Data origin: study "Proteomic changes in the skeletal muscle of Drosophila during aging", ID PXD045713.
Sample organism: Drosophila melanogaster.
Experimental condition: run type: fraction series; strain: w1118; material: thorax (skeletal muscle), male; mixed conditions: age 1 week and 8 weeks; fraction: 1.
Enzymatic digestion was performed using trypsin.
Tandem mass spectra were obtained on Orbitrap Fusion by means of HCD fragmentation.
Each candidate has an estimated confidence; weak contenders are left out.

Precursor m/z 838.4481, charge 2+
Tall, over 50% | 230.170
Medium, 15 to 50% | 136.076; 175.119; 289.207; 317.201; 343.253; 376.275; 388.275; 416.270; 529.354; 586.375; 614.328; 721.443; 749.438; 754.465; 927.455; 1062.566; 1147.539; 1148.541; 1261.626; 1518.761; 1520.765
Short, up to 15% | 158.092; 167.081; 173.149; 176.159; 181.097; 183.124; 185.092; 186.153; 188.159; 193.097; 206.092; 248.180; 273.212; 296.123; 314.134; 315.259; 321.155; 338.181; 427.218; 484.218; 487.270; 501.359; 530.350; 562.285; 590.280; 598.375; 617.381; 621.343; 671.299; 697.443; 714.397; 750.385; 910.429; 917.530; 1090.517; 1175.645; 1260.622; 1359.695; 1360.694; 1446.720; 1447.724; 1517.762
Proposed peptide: (tmt)-SVLGYPSELYYR - very high
Modifications: a TMT 6/10/11-plex tag on the N-terminus
Elemental formula: C76[13C]4H119N16[15N]O22
Precursor mass error: -0.2 ppm
Share of listed intensity explained: 68%
Bond coverage: 9 of 11
Protein's organism: Drosophila melanogaster
Precursor neutral mass: 1674.882 Da
Residues the ladder does not order: P6-E8
Matched peaks:
ion	m/z
cleaved tag	230.170
imm Y	136.076
b1	317.201
b5	749.438
b4	586.375
y1	175.119
b2	416.270
b3	529.354
y7	927.455
a2	388.275
a5	721.443
y4	614.328
y9 13C	1148.541
b8	1062.566
a1	289.207
y9	1147.539
internal PSE	314.134
y2-NH3	321.155
internal PSE-H2O	296.123
y10	1260.622
internal PSEL	427.218
y1-NH3	158.092
y11 13C	1360.694
y3-NH3	484.218
y11	1359.695
b9	1175.645
internal PS	185.092
y7-NH3	910.429
y8	1090.517
internal PS-H2O	167.081
internal PSELY	590.280
y2	338.181
a3	501.359